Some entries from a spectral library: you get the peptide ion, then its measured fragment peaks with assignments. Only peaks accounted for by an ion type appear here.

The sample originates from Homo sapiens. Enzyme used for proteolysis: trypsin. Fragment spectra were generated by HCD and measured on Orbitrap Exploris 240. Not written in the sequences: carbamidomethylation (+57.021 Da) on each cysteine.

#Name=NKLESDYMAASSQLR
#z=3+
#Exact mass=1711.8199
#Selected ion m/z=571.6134
|Ion m/z|RelativeIntensity|annotation|
|---|---|---|
|136.075|1.000|imm Y|
|590.326|0.887|y5|
|732.398|0.842|y7|
|661.362|0.815|y6|
|104.053|0.664|imm M|
|850.391|0.478|b7|
|175.119|0.433|y1|
|503.292|0.355|y4|
|687.330|0.269|b6|
|115.087|0.163|internal-AA-28|
|101.071|0.142|imm Q|
|981.424|0.131|b8|
|288.202|0.105|y2|
|243.145|0.103|b2|
|158.092|0.102|y1-17|
|863.436|0.099|y8|
|714.383|0.091|y7-18|
|226.119|0.088|b2-17|
|643.351|0.086|y6-18|
|143.081|0.084|internal-AA|
|102.055|0.078|imm E|
|416.261|0.070|y3|
|271.176|0.070|y2-17|
|833.372|0.067|b7-17|
|832.381|0.066|b7-18|
|159.077|0.064|internal-AS|
|669.316|0.060|b6-18|
|112.087|0.055|imm R-17|
|485.273|0.048|b4|
|131.081|0.048|internal-AS-28|
|399.232|0.046|y3-17|
|640.285|0.043|b12-18^2|
|573.298|0.042|y5-17|
END
P(correct): 0.95

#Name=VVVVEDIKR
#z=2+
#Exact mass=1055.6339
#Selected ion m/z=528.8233
|Ion m/z|RelativeIntensity|annotation|
|---|---|---|
|171.149|1.000|a2|
|858.502|0.948|y7|
|199.144|0.743|b2|
|759.436|0.630|y6|
|660.367|0.490|y5|
|175.119|0.255|y1|
|298.213|0.165|b3|
|531.327|0.150|y4|
|429.754|0.142|y7^2|
|416.297|0.123|y3|
|380.221|0.084|y6^2|
|957.573|0.058|y8|
|643.345|0.054|y5-17|
|286.188|0.044|y2-17|
|321.682|0.038|y5-18^2|
|514.304|0.038|y4-17|
|479.290|0.036|y8^2|
|330.688|0.029|y5^2|
|102.055|0.028|imm E|
|399.267|0.027|y3-17|
END
P(correct): 0.99

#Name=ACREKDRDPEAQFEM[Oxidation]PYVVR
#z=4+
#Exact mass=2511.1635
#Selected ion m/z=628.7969
|Ion m/z|RelativeIntensity|annotation|
|---|---|---|
|120.081|1.000|imm F|
|633.370|0.955|y5|
|728.830|0.444|b12^2|
|175.119|0.405|y1|
|867.387|0.354|b14^2 13C|
|866.885|0.263|b14^2|
|802.363|0.231|b13^2|
|516.236|0.231|b8^2|
|613.047|0.215|parent-64^4 13C|
|613.299|0.215|parent-64^4 13C2|
|102.055|0.193|imm E|
|664.803|0.185|b11^2|
|136.075|0.183|imm Y|
|536.315|0.156|y4|
|612.799|0.147|parent-64^4|
|317.188|0.139|y5^2|
|373.254|0.131|y3|
|486.224|0.123|b12^3|
|101.071|0.113|imm Q|
|716.402|0.101|y6-64|
|133.043|0.085|imm C(cam)|
|274.186|0.081|y2|
|760.334|0.076|b6|
|104.053|0.076|imm M|
END
P(correct): 0.99

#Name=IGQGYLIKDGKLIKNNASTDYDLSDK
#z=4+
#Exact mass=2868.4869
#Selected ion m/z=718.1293
|Ion m/z|RelativeIntensity|annotation|
|---|---|---|
|129.102|1.000|y1-18|
|919.476|0.657|y25^3|
|1043.452|0.542|y9|
|171.112|0.443|b2|
|462.254|0.438|y4|
|136.075|0.429|imm Y|
|101.071|0.388|imm Q|
|349.171|0.357|y3|
|740.342|0.335|y6|
|956.417|0.317|y8|
|186.087|0.269|internal-GQ|
|147.112|0.262|y1|
|1342.585|0.261|y12|
|857.776|0.247|y23^3|
|334.177|0.245|internal-GYL|
|855.377|0.231|y7|
|262.138|0.223|y2|
|143.117|0.213|a2|
|1063.028|0.195|y19^2|
|577.279|0.183|y5|
|848.930|0.179|y15^2|
|735.833|0.175|y13^2|
|941.480|0.164|y17^2|
|130.086|0.152|y1-17|
|299.170|0.150|b3|
|1114.474|0.148|y10|
|1228.517|0.132|y11|
|709.032|0.106|y19^3|
|998.999|0.104|y18^2|
|243.108|0.102|internal-GQG|
|201.123|0.101|internal-LS|
|419.193|0.097|y7-18^2|
|1470.651|0.096|y13|
|502.227|0.093|b5-17|
|990.489|0.083|y18-17^2|
|221.091|0.077|internal-GY|
|158.092|0.076|internal-GQ-28|
|1111.059|0.075|y20-17^2|
|193.097|0.070|internal-GY-28|
|429.242|0.070|internal-KDGK|
END
P(correct): 0.99

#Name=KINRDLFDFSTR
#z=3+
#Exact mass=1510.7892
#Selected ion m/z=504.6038
|Ion m/z|RelativeIntensity|annotation|
|---|---|---|
|692.353|1.000|y11^2|
|510.266|0.829|y4|
|635.811|0.612|y10^2|
|120.081|0.581|imm F|
|625.293|0.486|y5|
|175.119|0.284|y1|
|499.261|0.282|internal-INRD|
|363.198|0.268|y3|
|305.669|0.256|b5-17^2|
|772.361|0.223|y6|
|498.928|0.141|parent-17^3|
|493.255|0.119|b8-17^2|
|885.444|0.106|y7|
|610.330|0.103|b5-17|
|314.182|0.098|b5^2|
|723.415|0.093|b6-17|
|259.140|0.083|y2-17|
|683.847|0.082|y11-18^2 13C|
|276.166|0.077|y2|
|1000.471|0.076|y8|
|158.092|0.074|y1-17|
|235.106|0.072|internal-FS|
|501.771|0.064|b8^2|
|683.346|0.061|y11-18^2|
|740.440|0.054|b6|
|346.172|0.052|y3-17|
|386.178|0.052|internal-NRD|
|362.210|0.052|b6-17^2|
|112.087|0.051|imm R-17|
|626.805|0.048|y10-18^2|
|263.102|0.044|internal-FD|
|712.447|0.039|a6|
|985.503|0.038|b8-17|
|271.151|0.035|internal-NR|
|492.259|0.032|y4-18|
|578.792|0.031|y9^2|
|1002.538|0.029|b8|
|370.725|0.028|b6^2|
|101.108|0.026|a1|
|225.159|0.024|b2-17|
|384.235|0.024|internal-INR|
|444.257|0.023|b7^2|
|608.269|0.021|y5-17|
|214.191|0.021|a2|
|248.155|0.021|b4-17^2|
|224.175|0.019|b2-18|
|189.087|0.018|internal-ST|
|217.097|0.017|internal-FS-18|
|607.280|0.017|y5-18|
|228.134|0.017|internal-IN|
|435.746|0.016|b7-17^2|
END
P(correct): 0.99

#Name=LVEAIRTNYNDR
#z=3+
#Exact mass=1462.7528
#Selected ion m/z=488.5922
|Ion m/z|RelativeIntensity|annotation|
|---|---|---|
|626.306|1.000|y10^2|
|185.164|0.580|a2|
|175.119|0.340|y1|
|676.341|0.246|y11^2 13C|
|675.841|0.222|y11^2|
|561.784|0.219|y9^2|
|136.076|0.152|imm Y|
|617.796|0.146|y10-17^2|
|617.300|0.099|y10-18^2|
|213.160|0.099|b2|
|782.338|0.096|y6|
|526.271|0.068|y8^2|
|404.188|0.040|y3|
END
P(correct): 0.99